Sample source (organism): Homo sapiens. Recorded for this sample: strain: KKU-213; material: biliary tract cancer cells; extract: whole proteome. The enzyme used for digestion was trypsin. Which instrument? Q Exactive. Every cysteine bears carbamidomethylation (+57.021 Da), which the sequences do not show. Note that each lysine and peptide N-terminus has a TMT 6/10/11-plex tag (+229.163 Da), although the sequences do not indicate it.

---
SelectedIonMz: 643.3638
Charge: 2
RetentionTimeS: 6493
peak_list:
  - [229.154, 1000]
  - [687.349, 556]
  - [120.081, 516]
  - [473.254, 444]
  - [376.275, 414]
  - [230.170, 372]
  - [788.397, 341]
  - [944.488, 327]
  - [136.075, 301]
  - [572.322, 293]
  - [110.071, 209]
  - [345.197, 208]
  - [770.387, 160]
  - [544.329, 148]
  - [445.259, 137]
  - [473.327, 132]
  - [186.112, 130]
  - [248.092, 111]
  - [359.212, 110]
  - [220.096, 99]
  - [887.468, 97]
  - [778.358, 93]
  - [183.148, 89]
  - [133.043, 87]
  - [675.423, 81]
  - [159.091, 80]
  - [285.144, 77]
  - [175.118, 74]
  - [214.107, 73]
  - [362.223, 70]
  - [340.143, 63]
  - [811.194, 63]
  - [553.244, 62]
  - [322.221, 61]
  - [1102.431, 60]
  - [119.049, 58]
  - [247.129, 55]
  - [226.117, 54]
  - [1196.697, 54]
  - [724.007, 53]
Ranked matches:
1) DQVN[Deamidated]TVGIPI [confident]
Theoretical neutral mass: 1284.7128 Da | Matched intensity: 55% | Bonds covered: 8 of 9 | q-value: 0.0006 | Organism: Homo sapiens | Residues the ladder does not order: P9-I10
Fragment ions:
y2	229.154
intact tag	230.170
b1	345.197
a2	445.259
b2	473.254
a3	544.329
b3	572.322
b4	687.349
b5-H2O	770.387
b5	788.397
b6	887.468
b7	944.488